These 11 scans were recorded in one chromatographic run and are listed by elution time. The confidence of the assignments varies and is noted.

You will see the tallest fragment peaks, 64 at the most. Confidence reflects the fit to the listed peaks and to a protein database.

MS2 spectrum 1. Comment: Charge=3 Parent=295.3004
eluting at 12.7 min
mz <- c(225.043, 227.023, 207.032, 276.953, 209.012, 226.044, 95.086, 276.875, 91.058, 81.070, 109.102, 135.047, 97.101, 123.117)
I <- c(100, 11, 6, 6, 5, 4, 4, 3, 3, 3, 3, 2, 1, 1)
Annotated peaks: none made
Putative peptide: no confident match

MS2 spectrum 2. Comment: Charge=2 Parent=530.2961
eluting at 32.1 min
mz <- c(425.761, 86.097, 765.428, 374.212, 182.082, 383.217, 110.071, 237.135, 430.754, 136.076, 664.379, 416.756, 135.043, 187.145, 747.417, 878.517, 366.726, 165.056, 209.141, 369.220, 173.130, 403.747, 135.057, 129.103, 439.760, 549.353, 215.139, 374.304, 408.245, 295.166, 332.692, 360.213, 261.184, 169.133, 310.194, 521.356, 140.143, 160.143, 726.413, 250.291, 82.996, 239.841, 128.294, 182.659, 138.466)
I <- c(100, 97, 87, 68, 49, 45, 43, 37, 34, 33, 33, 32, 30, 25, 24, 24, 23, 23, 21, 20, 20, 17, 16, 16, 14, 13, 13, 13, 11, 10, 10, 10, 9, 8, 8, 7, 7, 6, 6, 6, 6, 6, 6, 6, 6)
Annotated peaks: y1 182.082; y2 295.166; b2 237.135; b5 549.353; b6 664.379; b6++ 332.692; b7 765.428; b7++ 383.217; b8 878.517; b8++ 439.760; b7-H2O 747.417; b7-H2O++ 374.212; b8-H2O++ 430.754; a2 209.141; a5 521.356; internal-TI-CO 187.145; internal-TI 215.139; Imm-L/I 86.097; Imm-H 110.071; Imm-Y 136.076
Putative peptide: HVKAIDTIY (confidence 85%) or other (confidence 15%)
Backbone bonds with an ion: 5 of 8
Order taken from the database: H1-V2, K3-I5

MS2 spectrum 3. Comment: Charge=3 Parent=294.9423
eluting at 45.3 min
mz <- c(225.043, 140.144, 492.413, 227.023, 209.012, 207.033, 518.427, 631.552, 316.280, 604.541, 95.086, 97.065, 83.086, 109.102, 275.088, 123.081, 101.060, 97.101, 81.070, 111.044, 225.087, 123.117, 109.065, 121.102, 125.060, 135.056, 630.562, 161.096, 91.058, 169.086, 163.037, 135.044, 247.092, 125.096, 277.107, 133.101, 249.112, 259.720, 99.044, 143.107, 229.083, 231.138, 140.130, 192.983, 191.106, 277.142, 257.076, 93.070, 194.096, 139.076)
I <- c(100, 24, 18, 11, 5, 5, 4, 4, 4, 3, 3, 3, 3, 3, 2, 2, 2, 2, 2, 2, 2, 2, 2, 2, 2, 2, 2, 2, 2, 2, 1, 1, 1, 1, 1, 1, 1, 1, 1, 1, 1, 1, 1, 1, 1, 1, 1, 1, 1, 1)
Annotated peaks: none made
Putative peptide: no reliable match

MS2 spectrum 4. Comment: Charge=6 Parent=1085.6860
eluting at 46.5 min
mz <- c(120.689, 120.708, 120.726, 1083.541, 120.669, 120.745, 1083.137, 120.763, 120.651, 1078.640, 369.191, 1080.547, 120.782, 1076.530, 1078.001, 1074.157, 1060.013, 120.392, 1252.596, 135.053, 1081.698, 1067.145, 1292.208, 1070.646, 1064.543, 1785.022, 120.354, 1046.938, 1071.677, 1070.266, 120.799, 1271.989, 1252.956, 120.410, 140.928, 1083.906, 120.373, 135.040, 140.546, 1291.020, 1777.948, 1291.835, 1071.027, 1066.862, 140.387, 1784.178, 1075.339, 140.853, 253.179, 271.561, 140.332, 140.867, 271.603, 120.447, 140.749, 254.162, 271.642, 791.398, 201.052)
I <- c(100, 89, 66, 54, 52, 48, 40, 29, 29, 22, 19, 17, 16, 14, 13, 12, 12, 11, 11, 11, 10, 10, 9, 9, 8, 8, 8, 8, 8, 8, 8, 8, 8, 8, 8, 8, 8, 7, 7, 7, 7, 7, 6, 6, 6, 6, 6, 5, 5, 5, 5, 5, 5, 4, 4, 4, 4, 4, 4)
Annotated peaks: none made
Putative peptide: not identified

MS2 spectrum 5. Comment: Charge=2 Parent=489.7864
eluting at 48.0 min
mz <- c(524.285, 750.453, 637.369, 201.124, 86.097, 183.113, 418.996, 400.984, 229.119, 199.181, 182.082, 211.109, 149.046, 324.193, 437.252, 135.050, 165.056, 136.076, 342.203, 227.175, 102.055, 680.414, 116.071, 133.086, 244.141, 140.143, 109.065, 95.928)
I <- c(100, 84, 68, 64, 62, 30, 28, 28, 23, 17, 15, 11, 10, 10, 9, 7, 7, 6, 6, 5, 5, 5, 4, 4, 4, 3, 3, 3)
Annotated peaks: y1 182.082; y3 437.252; y4 524.285; y5 637.369; y6 750.453; b2 229.119; b3 342.203; b2-H2O 211.109; b3-H2O 324.193; b6-H2O 680.414; a1 102.055; a2 201.124; internal-LI-CO 199.181; internal-LI 227.175; internal-SR 244.141; Imm-L/I 86.097; Imm-Y 136.076
Putative peptide: EVLISRVY (confidence 95%)
Backbone bonds with an ion: 5 of 7
Order taken from the database: E1-V2, R6-V7

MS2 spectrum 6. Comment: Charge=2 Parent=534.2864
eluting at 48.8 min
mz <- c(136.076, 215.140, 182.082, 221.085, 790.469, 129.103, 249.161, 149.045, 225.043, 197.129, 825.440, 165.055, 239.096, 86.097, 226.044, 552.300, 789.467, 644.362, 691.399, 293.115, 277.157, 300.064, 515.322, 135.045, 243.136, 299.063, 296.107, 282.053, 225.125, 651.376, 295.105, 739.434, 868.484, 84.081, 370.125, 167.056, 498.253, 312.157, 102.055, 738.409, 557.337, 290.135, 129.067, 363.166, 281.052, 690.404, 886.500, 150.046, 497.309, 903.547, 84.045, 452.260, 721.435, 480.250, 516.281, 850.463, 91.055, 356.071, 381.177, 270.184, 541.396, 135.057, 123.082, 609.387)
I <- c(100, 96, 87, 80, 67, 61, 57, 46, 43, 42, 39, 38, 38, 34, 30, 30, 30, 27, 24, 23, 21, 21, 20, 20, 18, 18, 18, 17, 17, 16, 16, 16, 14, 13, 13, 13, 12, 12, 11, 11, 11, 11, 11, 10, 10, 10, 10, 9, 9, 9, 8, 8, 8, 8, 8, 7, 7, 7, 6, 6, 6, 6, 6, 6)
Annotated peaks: y1 182.082; y4 552.300; y5 651.376; y6 738.409; y7 825.440; b2 243.136; b6 644.362; b8 886.500; y2-H2O 293.115; b2-H2O 225.125; b3-H2O 312.157; b5-H2O 498.253; b7-H2O 739.434; b8-H2O 868.484; a1 102.055; a2 215.140; Imm-E-H2O 84.045; Imm-K-NH3 84.081; Imm-L/I 86.097; Imm-Y 136.076
Putative peptide: ELSSVKLEY (confidence 99%)
Backbone bonds with an ion: 6 of 8
Order taken from the database: E1-L2, L7-E8

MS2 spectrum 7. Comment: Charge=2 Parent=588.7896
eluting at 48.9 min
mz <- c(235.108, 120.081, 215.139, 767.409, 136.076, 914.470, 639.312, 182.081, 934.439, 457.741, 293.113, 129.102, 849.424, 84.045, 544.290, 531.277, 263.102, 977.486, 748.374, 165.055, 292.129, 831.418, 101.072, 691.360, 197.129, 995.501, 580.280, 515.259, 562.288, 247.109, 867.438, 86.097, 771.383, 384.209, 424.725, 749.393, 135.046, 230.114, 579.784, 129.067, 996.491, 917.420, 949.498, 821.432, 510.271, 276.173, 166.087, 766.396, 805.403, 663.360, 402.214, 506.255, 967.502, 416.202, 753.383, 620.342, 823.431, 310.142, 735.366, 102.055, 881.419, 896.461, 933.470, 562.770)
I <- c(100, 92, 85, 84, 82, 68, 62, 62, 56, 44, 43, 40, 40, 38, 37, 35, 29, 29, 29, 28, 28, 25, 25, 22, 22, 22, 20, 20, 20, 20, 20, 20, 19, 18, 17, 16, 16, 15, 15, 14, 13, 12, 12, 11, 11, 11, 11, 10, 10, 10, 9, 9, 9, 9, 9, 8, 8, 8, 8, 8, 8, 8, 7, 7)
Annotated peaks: y1 182.081; y2 310.142; y6 771.383; y7 934.439; b4 562.288; b6 766.396; b7 867.438; b8 995.501; y2-H2O 292.129; y2-NH3 293.113; y6-H2O 753.383; y7-NH3 917.420; y8-H2O++ 515.259; b4-H2O 544.290; b5-H2O 691.360; b6-H2O 748.374; b7-H2O 849.424; b8-H2O 977.486; a1 102.055; a2 215.139; a8 967.502; parent-H2O++ 579.784; parent-NH3++ 580.280; internal-TQ 230.114; Imm-E-H2O 84.045; Imm-L/I 86.097; Imm-Q 101.072; Imm-F 120.081; Imm-Y 136.076
Putative peptide: EIYRFGTQY (confidence 95%)
Backbone bonds with an ion: 6 of 8
Order taken from the database: E1-I2, F5-G6

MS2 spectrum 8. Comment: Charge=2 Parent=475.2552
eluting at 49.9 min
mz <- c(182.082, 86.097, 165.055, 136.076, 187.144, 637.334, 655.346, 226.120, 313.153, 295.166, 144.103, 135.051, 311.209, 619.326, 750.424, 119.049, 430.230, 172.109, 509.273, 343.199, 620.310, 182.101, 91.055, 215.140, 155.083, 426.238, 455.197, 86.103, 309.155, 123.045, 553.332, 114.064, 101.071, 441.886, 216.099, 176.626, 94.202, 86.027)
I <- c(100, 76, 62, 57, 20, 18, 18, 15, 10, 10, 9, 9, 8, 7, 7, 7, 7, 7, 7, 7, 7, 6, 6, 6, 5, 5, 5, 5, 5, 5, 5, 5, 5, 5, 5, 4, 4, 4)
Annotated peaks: y1 182.082; y2 295.166; b2 155.083; b3 226.120; b4 313.153; b5 426.238; b7 655.346; b6-H2O 509.273; b7-H2O 637.334; b8-H2O 750.424; internal-LT-CO 187.144; internal-LT 215.140; internal-LTQ 343.199; internal-SLTQ 430.230; Imm-L/I 86.097; Imm-Q 101.071; Imm-Y 136.076
Putative peptide: GPASLTQIY (confidence 95%)
Backbone bonds with an ion: 6 of 8
Order taken from the database: G1-P2, T6-Q7

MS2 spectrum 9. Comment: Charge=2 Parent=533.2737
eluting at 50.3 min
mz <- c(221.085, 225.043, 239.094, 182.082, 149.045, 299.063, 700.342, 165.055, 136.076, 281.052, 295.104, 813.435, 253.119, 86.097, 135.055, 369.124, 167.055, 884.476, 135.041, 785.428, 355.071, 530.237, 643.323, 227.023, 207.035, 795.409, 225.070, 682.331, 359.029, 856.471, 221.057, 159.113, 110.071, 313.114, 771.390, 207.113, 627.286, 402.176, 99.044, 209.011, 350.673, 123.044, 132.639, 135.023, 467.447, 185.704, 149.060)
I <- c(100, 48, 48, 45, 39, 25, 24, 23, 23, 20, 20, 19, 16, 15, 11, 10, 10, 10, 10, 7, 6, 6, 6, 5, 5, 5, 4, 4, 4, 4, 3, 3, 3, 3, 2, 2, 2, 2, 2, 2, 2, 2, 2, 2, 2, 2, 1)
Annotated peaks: y1 182.082; y2 253.119; b3 402.176; b4 530.237; b5 643.323; b6 700.342; b6++ 350.673; b7 813.435; b8 884.476; b6-H2O 682.331; b7-H2O 795.409; a7 785.428; a8 856.471; Imm-L/I 86.097; Imm-H 110.071; Imm-Y 136.076
Putative peptide: THYQLGLAY (confidence 95%)
Backbone bonds with an ion: 6 of 8
Order taken from the database: T1-Y3

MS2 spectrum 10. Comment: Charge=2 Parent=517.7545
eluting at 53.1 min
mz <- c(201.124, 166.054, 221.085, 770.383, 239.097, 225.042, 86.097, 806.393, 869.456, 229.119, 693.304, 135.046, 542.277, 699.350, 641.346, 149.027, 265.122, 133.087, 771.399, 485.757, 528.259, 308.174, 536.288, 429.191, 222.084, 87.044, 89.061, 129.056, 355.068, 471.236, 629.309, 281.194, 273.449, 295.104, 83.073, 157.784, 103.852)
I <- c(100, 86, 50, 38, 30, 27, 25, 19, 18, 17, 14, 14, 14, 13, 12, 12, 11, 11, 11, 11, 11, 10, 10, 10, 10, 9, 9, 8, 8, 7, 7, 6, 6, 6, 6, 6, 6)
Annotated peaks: y1 166.054; y2 265.122; y6 693.304; y7 806.393; b2 229.119; b5 536.288; b6 699.350; b7 770.383; b8 869.456; y6-CH4SO 629.309; a2 201.124; parent-CH4SO++ 485.757; internal-LGH 308.174; internal-GHYA 429.191; internal-LGHY 471.236; Imm-L/I 86.097
Putative peptide: DLLGHYAVM(ox) (confidence 95%)
Backbone bonds with an ion: 6 of 8
Order taken from the database: D1-L2, G4-H5

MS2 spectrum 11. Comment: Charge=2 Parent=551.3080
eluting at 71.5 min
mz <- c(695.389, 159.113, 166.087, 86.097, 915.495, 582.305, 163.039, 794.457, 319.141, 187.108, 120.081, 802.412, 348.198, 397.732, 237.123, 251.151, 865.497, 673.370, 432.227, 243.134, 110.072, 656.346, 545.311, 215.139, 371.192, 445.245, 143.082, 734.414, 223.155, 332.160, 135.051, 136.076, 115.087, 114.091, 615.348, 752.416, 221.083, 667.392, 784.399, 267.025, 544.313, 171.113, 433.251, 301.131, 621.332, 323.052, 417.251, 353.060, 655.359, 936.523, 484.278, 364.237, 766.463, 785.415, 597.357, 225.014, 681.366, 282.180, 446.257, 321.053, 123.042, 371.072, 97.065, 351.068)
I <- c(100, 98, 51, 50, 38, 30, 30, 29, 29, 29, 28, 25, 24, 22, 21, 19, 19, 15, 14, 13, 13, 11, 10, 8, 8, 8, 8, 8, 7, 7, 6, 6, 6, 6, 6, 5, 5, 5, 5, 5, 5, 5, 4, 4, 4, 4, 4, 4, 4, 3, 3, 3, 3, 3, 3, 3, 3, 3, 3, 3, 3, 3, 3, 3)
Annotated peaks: y1 166.087; y2 237.123; b2 251.151; b5 582.305; b6 695.389; b7 794.457; b7++ 397.732; b8 865.497; b8++ 433.251; b9 936.523; a2 223.155; a6 667.392; a7 766.463; internal-AA-CO 115.087; internal-AA 143.082; internal-VA 171.113; internal-LPA 282.180; internal-PAY 332.160; internal-LPAY 445.245; internal-PAYLV 544.313; internal-PAYLVA 615.348; Imm-L/I 86.097; Imm-H 110.072; Imm-F 120.081; Imm-Y 136.076
Putative peptide: HLPAYLVAAF (confidence 95%)
Backbone bonds with an ion: 6 of 9
Order taken from the database: H1-L2, P3-Y5

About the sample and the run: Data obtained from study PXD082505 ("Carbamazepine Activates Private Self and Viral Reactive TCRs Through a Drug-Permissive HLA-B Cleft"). The sample was sourced from Homo sapiens. No protease step here; the peptides were measured undigested. Mass spectrometer Orbitrap Fusion, fragmentation HCD.